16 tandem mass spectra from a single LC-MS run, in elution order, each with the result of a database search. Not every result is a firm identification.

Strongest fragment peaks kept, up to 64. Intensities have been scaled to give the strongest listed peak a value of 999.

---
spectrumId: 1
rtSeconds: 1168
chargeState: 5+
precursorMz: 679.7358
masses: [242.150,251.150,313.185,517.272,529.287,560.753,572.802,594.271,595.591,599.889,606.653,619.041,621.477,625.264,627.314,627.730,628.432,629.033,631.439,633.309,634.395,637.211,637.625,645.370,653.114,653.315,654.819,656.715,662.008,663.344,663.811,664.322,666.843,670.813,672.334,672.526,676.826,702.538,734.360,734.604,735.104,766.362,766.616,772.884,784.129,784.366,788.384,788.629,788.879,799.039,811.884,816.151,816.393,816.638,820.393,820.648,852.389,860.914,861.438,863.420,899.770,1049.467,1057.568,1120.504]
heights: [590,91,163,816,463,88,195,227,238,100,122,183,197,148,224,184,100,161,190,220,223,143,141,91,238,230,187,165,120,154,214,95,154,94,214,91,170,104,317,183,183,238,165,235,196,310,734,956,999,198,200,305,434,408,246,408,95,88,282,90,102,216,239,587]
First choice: IQAQQQATKPSKEM[+15.9949]SGSNETSSPVSEKPSASR at M+3 - 65% or IQAQQQATKPSKEM[+15.9949]SGSN[+0.9840]ETSSPVSEKPSASR at M+2 - 15% or something unlisted - 20%
Assigned peaks for the first candidate: b(2) = 242.150, b(3) = 313.185, y(5) = 517.272, y(10)++ = 529.287, y(11)++ = 572.802, y(6) = 645.370, y(13)++ = 666.843, y(15)++ = 788.384, y(15)++ isotope = 788.879, y(23)+++ = 799.039, y(8) = 861.438, y(10) = 1057.568

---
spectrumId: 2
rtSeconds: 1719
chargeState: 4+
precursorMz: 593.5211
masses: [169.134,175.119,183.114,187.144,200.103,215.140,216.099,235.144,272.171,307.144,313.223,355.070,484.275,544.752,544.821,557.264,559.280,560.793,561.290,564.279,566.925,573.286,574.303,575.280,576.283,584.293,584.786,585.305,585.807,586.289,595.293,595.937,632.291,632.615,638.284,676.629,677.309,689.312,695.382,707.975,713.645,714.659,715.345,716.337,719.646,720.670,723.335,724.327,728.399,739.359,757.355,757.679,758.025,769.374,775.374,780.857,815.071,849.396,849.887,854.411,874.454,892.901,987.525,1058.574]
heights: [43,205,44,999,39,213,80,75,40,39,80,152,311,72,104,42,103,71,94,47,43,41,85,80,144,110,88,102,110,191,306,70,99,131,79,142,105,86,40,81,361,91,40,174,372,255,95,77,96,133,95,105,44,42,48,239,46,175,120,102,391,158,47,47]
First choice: TLEN[+0.9840]QSHETLERENQEC[+57.0215]PR - 65% or TLENQ[+0.9840]SHETLERENQEC[+57.0215]PR - 20% or TLENQSHETLERENQEC[+57.0215]PR at M+1 - 15%
Assigned peaks for the first candidate: y(1) = 175.119, a(2) = 187.144, b(2) = 215.140, y(2) = 272.171, y(8)++ = 544.752, y(15)+++ = 638.284, y(16)+++ = 676.629, y(5) = 689.312, y(11)++ = 716.337, y(17)+++ = 719.646, y(18)+++ = 757.355, y(12)++ = 780.857, y(13)++ = 849.396, y(14)++ = 892.901

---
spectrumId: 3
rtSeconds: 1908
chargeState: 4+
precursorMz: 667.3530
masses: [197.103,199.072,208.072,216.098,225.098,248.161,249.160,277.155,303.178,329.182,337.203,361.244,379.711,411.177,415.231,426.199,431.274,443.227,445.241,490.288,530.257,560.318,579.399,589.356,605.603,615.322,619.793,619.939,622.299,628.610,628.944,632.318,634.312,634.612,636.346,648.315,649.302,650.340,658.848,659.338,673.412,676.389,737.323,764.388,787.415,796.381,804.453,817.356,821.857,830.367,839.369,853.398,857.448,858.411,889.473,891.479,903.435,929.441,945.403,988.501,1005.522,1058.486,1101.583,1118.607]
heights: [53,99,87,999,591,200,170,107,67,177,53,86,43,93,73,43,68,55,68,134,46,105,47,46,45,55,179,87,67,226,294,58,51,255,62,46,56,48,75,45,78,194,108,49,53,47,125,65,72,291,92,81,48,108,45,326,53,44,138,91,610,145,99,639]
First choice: unidentified

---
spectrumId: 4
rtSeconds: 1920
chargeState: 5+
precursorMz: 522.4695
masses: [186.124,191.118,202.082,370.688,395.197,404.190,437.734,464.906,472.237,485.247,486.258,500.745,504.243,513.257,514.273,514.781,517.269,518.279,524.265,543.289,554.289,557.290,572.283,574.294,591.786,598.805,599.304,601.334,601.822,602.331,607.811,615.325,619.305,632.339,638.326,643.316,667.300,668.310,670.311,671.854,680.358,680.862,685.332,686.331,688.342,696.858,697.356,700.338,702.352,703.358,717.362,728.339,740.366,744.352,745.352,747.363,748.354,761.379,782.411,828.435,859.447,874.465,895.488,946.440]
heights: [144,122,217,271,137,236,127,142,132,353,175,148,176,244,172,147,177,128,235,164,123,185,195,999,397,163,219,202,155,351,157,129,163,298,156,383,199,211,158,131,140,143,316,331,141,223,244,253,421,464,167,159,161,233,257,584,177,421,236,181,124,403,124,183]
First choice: RAAADSAGKN[+0.9840]GLTPLHVAAHYDNQK at M+2 - 90%
Bonds covered: 13 of 24
Assigned peaks: y(12)+++ = 464.906, b(10)++ = 472.237, b(5) = 485.247, b(11)++ = 500.745, y(4) = 504.243, b(12)++ = 557.290, b(6) = 572.283, y(10)++ = 591.786, b(13)-H2O++ = 598.805, b(13)-H2O++ isotope = 599.304, b(13)++ = 607.811, a(7) = 615.325, b(7) = 643.316, y(5) = 667.300, y(12)-NH3++ = 688.342, y(12)++ = 696.858, y(12)++ isotope = 697.356, b(8) = 700.338, b(9) = 828.435, y(8) = 946.440

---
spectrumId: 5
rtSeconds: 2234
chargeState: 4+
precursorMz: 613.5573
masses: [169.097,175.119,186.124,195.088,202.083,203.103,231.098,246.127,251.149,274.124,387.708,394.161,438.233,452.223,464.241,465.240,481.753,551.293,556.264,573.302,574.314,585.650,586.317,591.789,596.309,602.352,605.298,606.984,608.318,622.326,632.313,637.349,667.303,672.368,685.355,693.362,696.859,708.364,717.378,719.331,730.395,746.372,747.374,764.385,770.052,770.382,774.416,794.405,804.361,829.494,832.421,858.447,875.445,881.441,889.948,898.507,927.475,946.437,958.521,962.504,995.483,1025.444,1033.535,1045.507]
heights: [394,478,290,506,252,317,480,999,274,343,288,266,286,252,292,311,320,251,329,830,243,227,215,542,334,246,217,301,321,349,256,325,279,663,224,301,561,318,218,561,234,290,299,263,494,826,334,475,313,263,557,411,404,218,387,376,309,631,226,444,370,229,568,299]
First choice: AAADSAGKN[+0.9840]GLTPLHVAAHYDNQK at M+1 - 90%
Bonds covered: 11 of 23
Assigned peaks: a(3) = 186.124, y(10)++ = 591.789, y(5) = 667.303, y(12)++ = 696.859, y(21)+++ = 746.372, y(13)++ = 747.374, y(22)+++ = 770.052, y(22)+++ isotope = 770.382, y(6) = 804.361, y(15)++ = 832.421, y(16)-NH3++ = 881.441, y(16)++ = 889.948, y(8) = 946.437, y(9) = 1045.507

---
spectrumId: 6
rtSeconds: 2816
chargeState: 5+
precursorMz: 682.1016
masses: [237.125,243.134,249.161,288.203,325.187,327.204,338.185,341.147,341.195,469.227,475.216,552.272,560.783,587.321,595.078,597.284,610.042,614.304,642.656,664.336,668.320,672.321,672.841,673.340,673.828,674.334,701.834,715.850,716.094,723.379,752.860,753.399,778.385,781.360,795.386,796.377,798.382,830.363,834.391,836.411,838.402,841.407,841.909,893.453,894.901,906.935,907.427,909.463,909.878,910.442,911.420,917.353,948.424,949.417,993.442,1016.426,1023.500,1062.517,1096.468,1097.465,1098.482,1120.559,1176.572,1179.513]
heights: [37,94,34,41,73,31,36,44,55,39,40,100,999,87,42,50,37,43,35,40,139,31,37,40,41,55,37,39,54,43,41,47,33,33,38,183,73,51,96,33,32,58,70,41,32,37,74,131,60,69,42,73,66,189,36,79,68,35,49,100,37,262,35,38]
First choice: DASDQREDVYIGNHM[+15.9949]PC[+57.0215]PENLN[+0.9840]GYC[+57.0215]IHGK - 85% or something unlisted - 15%
Bonds covered: 10 of 28
Assigned peaks: y(3) = 341.195, y(8)++ = 475.216, y(5)-NH3 = 597.284, y(5) = 614.304, y(12)++ = 701.834, y(14)++ = 830.363, y(7) = 834.391, b(8) = 917.353, y(8) = 949.417, b(9) = 1016.426, y(9) = 1062.517, b(10) = 1179.513

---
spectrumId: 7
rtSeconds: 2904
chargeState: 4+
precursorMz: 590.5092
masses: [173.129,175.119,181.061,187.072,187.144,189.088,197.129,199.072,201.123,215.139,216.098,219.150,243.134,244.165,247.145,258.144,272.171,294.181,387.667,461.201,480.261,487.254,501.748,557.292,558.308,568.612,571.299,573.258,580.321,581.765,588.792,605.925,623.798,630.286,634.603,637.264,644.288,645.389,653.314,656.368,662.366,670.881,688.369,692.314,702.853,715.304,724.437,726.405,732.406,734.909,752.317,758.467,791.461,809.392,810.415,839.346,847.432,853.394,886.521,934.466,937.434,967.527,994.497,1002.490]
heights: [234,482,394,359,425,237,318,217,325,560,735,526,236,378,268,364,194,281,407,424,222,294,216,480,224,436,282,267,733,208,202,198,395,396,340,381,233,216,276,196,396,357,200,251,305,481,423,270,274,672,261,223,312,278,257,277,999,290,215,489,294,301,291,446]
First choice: SQLESHS[+27.9949]DQNMHQAEEWFK - 30% or SQLES[+27.9949]HSDQNMHQAEEWFK - 5% or something unlisted - 65%
Assigned peaks for the first candidate: b(2)-NH3 = 199.072, b(2) = 216.098, y(2) = 294.181, y(3) = 480.261, y(15)+++ = 634.603, y(17)+++ = 715.304, y(6) = 809.392, y(13)++ = 839.346, y(7) = 937.434

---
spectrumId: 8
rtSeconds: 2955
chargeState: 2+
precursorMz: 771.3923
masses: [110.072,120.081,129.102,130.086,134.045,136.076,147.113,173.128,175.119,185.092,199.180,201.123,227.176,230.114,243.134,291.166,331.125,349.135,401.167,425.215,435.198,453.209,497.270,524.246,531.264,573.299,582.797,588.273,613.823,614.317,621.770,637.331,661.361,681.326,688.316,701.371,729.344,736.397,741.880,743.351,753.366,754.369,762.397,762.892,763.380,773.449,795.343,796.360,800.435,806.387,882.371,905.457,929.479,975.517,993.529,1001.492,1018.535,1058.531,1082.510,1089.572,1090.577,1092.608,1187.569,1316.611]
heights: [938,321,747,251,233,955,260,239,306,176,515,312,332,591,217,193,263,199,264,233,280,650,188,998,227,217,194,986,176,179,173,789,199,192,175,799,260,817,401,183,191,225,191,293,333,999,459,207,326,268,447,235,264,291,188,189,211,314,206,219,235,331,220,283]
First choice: VTS[+27.9949]HAIVKEVTQSD - 55% or [+27.9949]-VTSHAIVKEVTQSD - 35% or something unlisted - 10%
Assigned peaks for the first candidate: immonium H = 110.072, y(1) = 134.045, a(2) = 173.128, b(2) = 201.123, y(3)-H2O = 331.125, y(3) = 349.135, a(4) = 425.215, b(4)-H2O = 435.198, b(4) = 453.209, b(9)++ = 497.270, b(5) = 524.246, y(11)++ = 613.823, b(6) = 637.331, b(12)++ = 661.361, b(7) = 736.397, precursor-H2O++ = 762.397, precursor-H2O++ isotope = 762.892, y(7) = 806.387, y(8) = 905.457, b(9)-H2O = 975.517, b(9) = 993.529, y(9) = 1018.535, y(10) = 1089.572, y(10) isotope = 1090.577, b(10) = 1092.608

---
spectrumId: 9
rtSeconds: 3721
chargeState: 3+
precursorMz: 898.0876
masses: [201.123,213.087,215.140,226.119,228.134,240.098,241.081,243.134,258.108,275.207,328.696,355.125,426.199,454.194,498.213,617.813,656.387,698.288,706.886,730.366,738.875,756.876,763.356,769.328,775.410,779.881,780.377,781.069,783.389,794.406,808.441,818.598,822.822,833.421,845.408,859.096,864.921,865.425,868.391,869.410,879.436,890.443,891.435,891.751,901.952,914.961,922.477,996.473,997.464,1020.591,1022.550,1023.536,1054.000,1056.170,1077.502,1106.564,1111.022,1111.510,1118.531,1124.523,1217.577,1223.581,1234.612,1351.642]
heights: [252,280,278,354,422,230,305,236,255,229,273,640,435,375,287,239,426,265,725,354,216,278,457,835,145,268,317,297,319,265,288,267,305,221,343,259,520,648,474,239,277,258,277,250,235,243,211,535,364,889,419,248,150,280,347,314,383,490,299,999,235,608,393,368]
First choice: QENVDDYYDTGEELGSGQFAVVKK at M+1 - 60% or something unlisted - 40%
Assigned peaks: b(2)-H2O = 240.098, b(2)-NH3 = 241.081, b(2) = 258.108, y(2) = 275.207, b(3)-NH3 = 355.125, b(4)-NH3 = 454.194, y(15)++ = 775.410, precursor-H2O+++ = 891.751, y(10) = 1020.591, y(20)++ = 1111.022, y(22)++ = 1217.577

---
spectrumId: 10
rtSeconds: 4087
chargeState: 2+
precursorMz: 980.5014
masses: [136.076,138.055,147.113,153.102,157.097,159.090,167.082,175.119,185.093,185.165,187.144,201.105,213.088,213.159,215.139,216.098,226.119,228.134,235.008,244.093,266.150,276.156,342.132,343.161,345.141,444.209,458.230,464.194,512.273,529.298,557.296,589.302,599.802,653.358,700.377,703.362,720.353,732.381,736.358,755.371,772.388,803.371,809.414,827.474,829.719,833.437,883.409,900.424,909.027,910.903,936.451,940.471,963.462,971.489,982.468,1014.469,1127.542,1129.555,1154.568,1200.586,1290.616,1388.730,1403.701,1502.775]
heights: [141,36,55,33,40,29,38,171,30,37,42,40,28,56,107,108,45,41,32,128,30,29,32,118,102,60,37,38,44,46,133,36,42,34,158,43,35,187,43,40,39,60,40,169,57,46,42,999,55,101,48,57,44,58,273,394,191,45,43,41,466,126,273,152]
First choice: ITN[+0.9840]QVIYLNPPIEEC[+57.0215]R - 85% or ITNQ[+0.9840]VIYLNPPIEEC[+57.0215]R - 15%
Bonds covered: 10 of 15
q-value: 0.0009
Assigned peaks for the first candidate: immonium Y = 136.076, y(1) = 175.119, internal-VI-CO = 185.165, a(2) = 187.144, internal-VI = 213.159, b(2) = 215.139, internal-N[+0.9840]Q-CO = 216.098, internal-QV = 228.134, internal-N[+0.9840]Q = 244.093, internal-N[+0.9840]QV = 343.161, internal-TN[+0.9840]Q = 345.141, internal-TN[+0.9840]QV = 444.209, b(4) = 458.230, y(3) = 464.194, a(5) = 529.298, b(5) = 557.296, b(6)-NH3 = 653.358, y(6) = 803.371, b(7) = 833.437, y(7)-NH3 = 883.409, y(7) = 900.424, precursor-H2O++ = 971.489, y(8) = 1014.469, y(9) = 1127.542, y(10) = 1290.616, y(11) = 1403.701, y(12) = 1502.775

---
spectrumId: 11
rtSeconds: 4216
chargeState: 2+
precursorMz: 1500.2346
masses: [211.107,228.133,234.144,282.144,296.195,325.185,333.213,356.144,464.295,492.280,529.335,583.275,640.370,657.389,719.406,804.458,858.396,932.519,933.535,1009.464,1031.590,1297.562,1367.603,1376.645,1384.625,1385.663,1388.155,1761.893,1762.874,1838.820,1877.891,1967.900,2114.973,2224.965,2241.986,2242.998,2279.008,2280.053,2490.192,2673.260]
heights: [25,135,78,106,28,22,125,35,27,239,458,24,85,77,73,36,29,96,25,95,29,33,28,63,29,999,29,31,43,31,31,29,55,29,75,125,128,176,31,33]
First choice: VQPPSPLPSSMDSNSSPEEVQFQPVVSK at M+2 - 90%
Bonds covered: 10 of 27
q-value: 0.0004
Assigned peaks: b(2)-NH3 = 211.107, b(2) = 228.133, y(2) = 234.144, internal-PPS = 282.144, internal-PVV = 296.195, b(3) = 325.185, y(3) = 333.213, internal-PEE = 356.144, internal-PPSPL = 492.280, y(5) = 529.335, internal-PEEVQ = 583.275, y(6)-NH3 = 640.370, y(6) = 657.389, b(7) = 719.406, y(7) = 804.458, y(8) = 932.519, y(9) = 1031.590, y(26)-H2O++ = 1376.645, y(26)++ = 1385.663, y(25) = 2673.260

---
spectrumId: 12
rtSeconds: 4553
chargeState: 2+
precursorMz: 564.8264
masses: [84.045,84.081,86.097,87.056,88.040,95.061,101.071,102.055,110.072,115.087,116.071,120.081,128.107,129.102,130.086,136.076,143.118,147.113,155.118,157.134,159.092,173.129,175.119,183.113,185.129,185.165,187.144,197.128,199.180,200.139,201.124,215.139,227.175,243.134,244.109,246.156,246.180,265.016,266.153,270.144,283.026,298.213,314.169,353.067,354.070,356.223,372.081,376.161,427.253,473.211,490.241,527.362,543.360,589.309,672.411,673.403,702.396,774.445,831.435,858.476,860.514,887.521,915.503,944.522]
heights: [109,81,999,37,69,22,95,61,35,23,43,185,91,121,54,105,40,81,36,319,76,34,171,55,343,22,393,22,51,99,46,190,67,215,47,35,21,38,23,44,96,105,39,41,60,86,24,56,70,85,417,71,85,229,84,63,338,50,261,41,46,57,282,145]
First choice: ALLELVPW[+31.9898]R - 90%
Bonds covered: 6 of 8
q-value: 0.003
Assigned peaks: immonium E-H2O = 84.045, immonium L/I = 86.097, immonium E = 102.055, a(2) = 157.134, immonium W = 159.092, y(1) = 175.119, b(2) = 185.129, internal-VP = 197.128, internal-LL-CO = 199.180, internal-LE-CO = 215.139, internal-LL = 227.175, internal-LE = 243.134, b(3) = 298.213, y(2)-NH3 = 376.161, b(4) = 427.253, y(3)-NH3 = 473.211, y(3) = 490.241, y(4) = 589.309, y(5) = 702.396, y(6) = 831.435, y(7) = 944.522

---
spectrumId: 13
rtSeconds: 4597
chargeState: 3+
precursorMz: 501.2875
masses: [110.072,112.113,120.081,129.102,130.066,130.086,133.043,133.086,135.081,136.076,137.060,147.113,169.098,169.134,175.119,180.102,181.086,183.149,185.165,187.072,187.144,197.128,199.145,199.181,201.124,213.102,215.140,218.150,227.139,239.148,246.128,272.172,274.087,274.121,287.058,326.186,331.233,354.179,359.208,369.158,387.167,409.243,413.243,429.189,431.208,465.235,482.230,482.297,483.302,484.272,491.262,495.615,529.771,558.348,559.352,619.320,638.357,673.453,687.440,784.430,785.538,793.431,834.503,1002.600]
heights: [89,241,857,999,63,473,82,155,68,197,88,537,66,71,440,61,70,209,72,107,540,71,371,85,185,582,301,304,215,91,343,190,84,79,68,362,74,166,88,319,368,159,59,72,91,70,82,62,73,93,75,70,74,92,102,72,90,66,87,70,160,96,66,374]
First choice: [+26.0157]-LSC[+57.0215]LPAFKDLIAK - 85% or something unlisted - 15%
Bonds covered: 10 of 12
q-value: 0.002
Assigned peaks: a(1) = 112.113, immonium F = 120.081, y(1)-H2O = 129.102, y(1)-NH3 = 130.086, immonium C(cam) = 133.043, y(1) = 147.113, internal-PA = 169.098, a(2) = 199.145, y(2)-NH3 = 201.124, y(2) = 218.150, b(2) = 227.139, internal-C[+57.0215]L-CO = 246.128, internal-C[+57.0215]L = 274.121, y(3) = 331.233, b(3)-H2O = 369.158, b(3) = 387.167, y(7)-NH3++ = 409.243, precursor-NH3+++ = 495.615, b(9)++ = 529.771, y(10)++ = 558.348, y(5) = 559.352, y(11)++ = 638.357, y(6) = 687.440, y(7) = 834.503, y(9) = 1002.600

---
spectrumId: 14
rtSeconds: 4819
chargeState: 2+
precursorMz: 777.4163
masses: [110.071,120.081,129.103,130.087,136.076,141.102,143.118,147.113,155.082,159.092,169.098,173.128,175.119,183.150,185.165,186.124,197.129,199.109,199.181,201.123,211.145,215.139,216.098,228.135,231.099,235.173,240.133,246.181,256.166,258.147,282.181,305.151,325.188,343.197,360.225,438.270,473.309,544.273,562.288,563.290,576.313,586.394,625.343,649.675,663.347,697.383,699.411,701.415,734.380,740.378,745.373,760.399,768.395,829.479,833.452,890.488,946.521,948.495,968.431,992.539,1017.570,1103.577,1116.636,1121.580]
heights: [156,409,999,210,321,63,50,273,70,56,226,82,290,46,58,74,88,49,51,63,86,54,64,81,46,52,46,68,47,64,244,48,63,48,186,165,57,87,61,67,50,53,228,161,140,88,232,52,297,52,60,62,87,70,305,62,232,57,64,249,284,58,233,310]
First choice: [+27.9949]-YLKEYQDLLNVK - 90%
Bonds covered: 10 of 11
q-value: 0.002
Assigned peaks: y(1)-H2O = 129.103, y(1)-NH3 = 130.087, immonium Y = 136.076, y(1) = 147.113, y(2) = 246.181, b(2) = 305.151, y(3)-NH3 = 343.197, y(3) = 360.225, y(4) = 473.309, b(4)-H2O = 544.273, b(4) = 562.288, y(5) = 586.394, y(10)++ = 625.343, y(6) = 701.415, y(7) = 829.479, b(7) = 968.431, y(8) = 992.539, y(9)-H2O = 1103.577, y(9) = 1121.580

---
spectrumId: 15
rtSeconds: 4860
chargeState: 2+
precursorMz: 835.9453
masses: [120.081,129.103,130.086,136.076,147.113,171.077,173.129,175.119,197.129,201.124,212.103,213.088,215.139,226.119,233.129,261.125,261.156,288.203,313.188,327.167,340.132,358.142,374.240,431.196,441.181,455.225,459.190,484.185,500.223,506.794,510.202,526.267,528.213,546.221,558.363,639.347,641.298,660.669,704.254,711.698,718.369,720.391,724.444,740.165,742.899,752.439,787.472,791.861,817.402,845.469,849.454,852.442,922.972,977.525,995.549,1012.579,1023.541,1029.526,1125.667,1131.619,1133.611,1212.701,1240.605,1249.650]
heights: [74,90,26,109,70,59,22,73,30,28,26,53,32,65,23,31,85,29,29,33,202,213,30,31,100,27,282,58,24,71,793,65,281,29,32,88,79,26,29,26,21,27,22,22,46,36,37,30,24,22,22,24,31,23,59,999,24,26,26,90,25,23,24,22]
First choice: C[+39.9949]TLTSIPQTQALLNK - 70% or something unlisted - 30%
Assigned peaks: y(1)-H2O = 129.103, y(1)-NH3 = 130.086, y(1) = 147.113, internal-SI-CO = 173.129, internal-TL-H2O = 197.129, internal-SI = 201.124, internal-TL = 215.139, internal-PQ = 226.119, y(2) = 261.156, internal-QAL = 313.188, internal-PQT = 327.167, b(3)-H2O = 340.132, b(3) = 358.142, y(3) = 374.240, a(4) = 431.196, b(4)-H2O = 441.181, internal-PQTQ = 455.225, b(4) = 459.190, y(9)++ = 506.794, b(5)-H2O = 528.213, b(5) = 546.221, y(5) = 558.363, internal-PQTQAL = 639.347, b(6)-H2O = 641.298, y(7) = 787.472, y(9)-NH3 = 995.549, y(9) = 1012.579, y(10) = 1125.667, y(11) = 1212.701

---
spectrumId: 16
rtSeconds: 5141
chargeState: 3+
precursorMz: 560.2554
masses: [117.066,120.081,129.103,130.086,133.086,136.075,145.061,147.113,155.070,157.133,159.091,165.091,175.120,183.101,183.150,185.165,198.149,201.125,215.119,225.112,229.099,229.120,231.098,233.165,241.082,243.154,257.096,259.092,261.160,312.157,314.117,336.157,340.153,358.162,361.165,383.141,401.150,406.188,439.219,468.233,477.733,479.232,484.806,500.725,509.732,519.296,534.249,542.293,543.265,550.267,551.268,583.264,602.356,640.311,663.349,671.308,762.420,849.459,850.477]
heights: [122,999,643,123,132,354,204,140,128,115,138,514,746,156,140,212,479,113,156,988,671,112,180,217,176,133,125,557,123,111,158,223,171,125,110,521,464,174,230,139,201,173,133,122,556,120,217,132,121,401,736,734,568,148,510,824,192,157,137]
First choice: C[+39.9949]LGSLFSM[+15.9949]LHQAC[+57.0215]R - 75% or something unlisted - 25%
Assigned peaks: immonium F = 120.081, y(1) = 175.120, a(2) = 229.099, b(2) = 257.096, b(3) = 314.117, y(5)++ = 336.157, b(4)-H2O = 383.141, b(4) = 401.150, y(3) = 406.188, y(8)-CH4SO++ = 477.733, y(8)-H2O++ = 500.725, y(8)++ = 509.732, y(4) = 534.249, y(9)-CH4SO++ = 551.268, y(9)++ = 583.264, y(5) = 671.308

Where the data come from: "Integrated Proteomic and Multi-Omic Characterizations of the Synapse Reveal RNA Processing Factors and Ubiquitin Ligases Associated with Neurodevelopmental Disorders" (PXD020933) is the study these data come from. Species in the dataset: Homo sapiens and Mus musculus. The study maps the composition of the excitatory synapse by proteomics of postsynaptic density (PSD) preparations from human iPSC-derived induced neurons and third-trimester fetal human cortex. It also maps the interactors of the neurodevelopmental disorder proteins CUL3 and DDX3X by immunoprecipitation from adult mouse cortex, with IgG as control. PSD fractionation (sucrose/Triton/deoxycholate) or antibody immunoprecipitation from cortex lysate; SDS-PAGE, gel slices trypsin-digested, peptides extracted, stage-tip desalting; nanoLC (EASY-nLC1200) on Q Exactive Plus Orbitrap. Experimental condition: strain: hiPSC-derived induced neurons; material: induced neurons; time: 3 weeks; extract: postsynaptic density fraction. The peptides come from proteins digested with trypsin. Which fragmentation method? HCD.